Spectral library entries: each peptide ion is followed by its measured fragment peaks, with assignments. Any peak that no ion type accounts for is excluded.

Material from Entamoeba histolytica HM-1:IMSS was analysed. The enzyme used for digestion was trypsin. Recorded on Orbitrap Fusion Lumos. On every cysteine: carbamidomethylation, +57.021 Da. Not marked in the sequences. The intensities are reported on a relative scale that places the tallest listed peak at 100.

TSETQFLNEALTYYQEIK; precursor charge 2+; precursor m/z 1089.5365
161.092 -- 9 = a2+ / 171.076 -- 20 = b2-H2O+ / 189.087 -- 29 = b2+ / 199.071 -- 8 = SE-H2O internal / 212.103 -- 11 = TQ-H2O internal / 213.087 -- 19 = ET-H2O internal
217.082 -- 10 = SE internal / 230.114 -- 50 = TQ internal / 231.098 -- 9 = ET internal / 244.092 -- 11 = NE internal / 258.108 -- 11 = QE internal / 260.197 -- 25 = y2+
276.134 -- 8 = QF internal / 292.130 -- 13 = YQ internal / 300.119 -- 53 = b3-H2O+ / 315.130 -- 10 = NEA internal / 318.129 -- 27 = b3+ / 371.230 -- 15 = y3-H2O+
377.182 -- 21 = TQF internal / 389.242 -- 17 = y3+ / 401.166 -- 32 = b4-H2O+ / 419.176 -- 28 = b4+ / 421.172 -- 16 = YQE internal / 428.179 -- 11 = TYY internal
428.215 -- 9 = LNEA internal / 499.288 -- 9 = y4-H2O+ / 500.270 -- 13 = y4-NH3+ / 517.298 -- 37 = y4+ / 529.224 -- 26 = b5-H2O+ / 547.235 -- 23 = b5+
584.234 -- 10 = YYQE internal / 676.293 -- 22 = b6-H2O+ / 680.360 -- 71 = y5+ / 694.301 -- 22 = b6+ / 789.375 -- 15 = b7-H2O+ / 807.386 -- 9 = b7+
843.424 -- 52 = y6+ / 944.472 -- 78 = y7+ / 1057.555 -- 52 = y8+ / 1128.592 -- 74 = y9+ / 1239.622 -- 11 = y10-H2O+ / 1257.636 -- 44 = y10+
1354.655 -- 12 = y11-NH3+ / 1371.678 -- 100 = y11+ / 1467.739 -- 9 = y12-NH3+ / 1484.762 -- 72 = y12+ / 1614.804 -- 8 = y13-NH3+ / 1631.833 -- 60 = y13+
1759.889 -- 10 = y14+ / 1760.885 -- 12 = y14+ isotope
How sure: near certain

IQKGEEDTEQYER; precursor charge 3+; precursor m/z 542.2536
175.119 -- 69 = y1+ / 187.071 -- 9 = GE internal / 203.103 -- 11 = TE-CO internal / 225.124 -- 12 = b2-NH3+ / 231.097 -- 7 = TE internal / 242.150 -- 21 = b2+
286.151 -- 7 = y2-H2O+ / 289.140 -- 11 = y4-H2O++ / 304.162 -- 27 = y2+ / 400.694 -- 7 = b7++ / 444.209 -- 7 = KGEE internal / 450.198 -- 7 = y3-NH3+
467.225 -- 74 = y3+ / 577.275 -- 17 = y4-H2O+ / 578.256 -- 26 = y4-NH3+ / 595.283 -- 100 = y4+ / 683.299 -- 6 = y11-H2O++ / 683.796 -- 10 = y11-NH3++
692.305 -- 21 = y11++ / 706.315 -- 18 = y5-H2O+ / 724.326 -- 60 = y5+ / 747.329 -- 18 = y12-H2O++ / 747.823 -- 20 = y12-NH3++ / 800.381 -- 12 = b7+
825.373 -- 29 = y6+ / 883.413 -- 7 = b8-H2O+ / 940.401 -- 15 = y7+ / 1069.444 -- 12 = y8+ / 1237.492 -- 9 = y10-H2O+ / 1255.508 -- 26 = y10+
How sure: near certain

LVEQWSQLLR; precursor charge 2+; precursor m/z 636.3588
159.092 -- 16 = immonium W / 175.119 -- 25 = y1+ / 185.165 -- 99 = a2+ / 201.124 -- 5 = VE-CO internal / 213.160 -- 45 = b2+ / 216.098 -- 3 = SQ internal
229.118 -- 6 = VE internal / 240.098 -- 14 = EQ-H2O internal / 258.108 -- 12 = EQ internal / 271.176 -- 2 = y2-NH3+ / 288.203 -- 12 = y2+ / 329.182 -- 2 = SQL internal
342.202 -- 8 = b3+ / 357.177 -- 4 = VEQ internal / 393.219 -- 2 = y6-NH3++ / 401.287 -- 11 = y3+ / 401.732 -- 2 = y6++ / 402.178 -- 2 = QWS internal
426.177 -- 4 = EQW-H2O internal / 444.188 -- 1 = EQW internal / 456.757 -- 9 = y7-H2O++ / 470.261 -- 3 = b4+ / 512.319 -- 3 = y4-NH3+ / 515.260 -- 2 = WSQL internal
529.345 -- 12 = y4+ / 599.350 -- 3 = y5-NH3+ / 616.377 -- 61 = y5+ / 656.340 -- 1 = b5+ / 785.430 -- 3 = y6-NH3+ / 802.456 -- 78 = y6+
912.504 -- 3 = y7-H2O+ / 913.489 -- 13 = y7-NH3+ / 930.514 -- 47 = y7+ / 1041.546 -- 11 = y8-H2O+ / 1059.557 -- 100 = y8+ / 1158.625 -- 10 = y9+
How sure: near certain

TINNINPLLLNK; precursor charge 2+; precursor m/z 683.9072
147.113 -- 10 = y1+ / 183.149 -- 4 = PL-CO internal / 187.144 -- 100 = a2+ / 197.129 -- 3 = b2-H2O+ / 200.139 -- 4 = IN-CO internal / 201.098 -- 4 = NN-CO internal
211.144 -- 5 = PL internal / 212.103 -- 3 = NP internal / 215.139 -- 22 = b2+ / 228.134 -- 8 = IN internal / 229.093 -- 18 = NN internal / 244.129 -- 2 = y2-NH3+
261.156 -- 15 = y2+ / 324.228 -- 6 = PLL internal / 325.187 -- 6 = INP internal / 329.182 -- 8 = b3+ / 342.177 -- 11 = INN internal / 374.240 -- 15 = y3+
426.197 -- 5 = b4-NH3+ / 437.313 -- 2 = PLLL internal / 438.271 -- 10 = INPL internal / 443.225 -- 8 = b4+ / 456.220 -- 4 = NNIN internal / 487.324 -- 11 = y4+
539.281 -- 3 = b5-NH3+ / 551.356 -- 6 = PLLLN internal / 556.310 -- 6 = b5+ / 680.434 -- 3 = y6-NH3+ / 697.462 -- 36 = y6+ / 794.481 -- 3 = y7-NH3+
811.503 -- 31 = y7+ / 924.587 -- 10 = y8+ / 1038.633 -- 6 = y9+ / 1135.649 -- 6 = y10-NH3+ / 1152.674 -- 25 = y10+
How sure: near certain

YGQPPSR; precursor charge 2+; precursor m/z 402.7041
101.071 -- 49 = immonium Q / 136.076 -- 80 = immonium Y / 158.092 -- 18 = y1-NH3+ / 175.119 -- 57 = y1+ / 193.097 -- 8 = a2+ / 221.093 -- 7 = b2+
228.632 -- 9 = y4++ / 283.656 -- 19 = y5-H2O++ / 349.151 -- 10 = b3+ / 359.203 -- 20 = y3+ / 439.227 -- 8 = y4-NH3+ / 456.257 -- 100 = y4+
584.313 -- 6 = y5+ / 624.309 -- 10 = y6-NH3+ / 641.335 -- 30 = y6+
How sure: near certain

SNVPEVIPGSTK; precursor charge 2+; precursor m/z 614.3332
129.102 -- 9 = y1-H2O+ / 130.086 -- 2 = y1-NH3+ / 147.113 -- 5 = y1+ / 169.134 -- 1 = VP-CO internal / 174.087 -- 5 = a2+ / 184.071 -- 2 = b2-H2O+
185.056 -- 8 = b2-NH3+ / 197.129 -- 1 = VP internal / 199.108 -- 6 = PE-CO internal / 202.082 -- 100 = b2+ / 227.103 -- 14 = PE internal / 248.161 -- 2 = y2+
273.156 -- 2 = a3+ / 301.151 -- 9 = b3+ / 326.171 -- 18 = VPE internal / 335.192 -- 1 = y3+ / 343.160 -- 2 = PGST internal / 392.215 -- 2 = y4+
439.256 -- 6 = PEVI internal / 455.256 -- 2 = y9-H2O++ / 464.261 -- 33 = y9++ / 471.256 -- 6 = y5-H2O+ / 489.267 -- 68 = y5+ / 513.795 -- 1 = y10++
584.339 -- 1 = y6-H2O+ / 602.351 -- 10 = y6+ / 701.419 -- 13 = y7+ / 812.447 -- 1 = y8-H2O+ / 830.461 -- 10 = y8+ / 909.502 -- 2 = y9-H2O+
927.513 -- 51 = y9+
How sure: near certain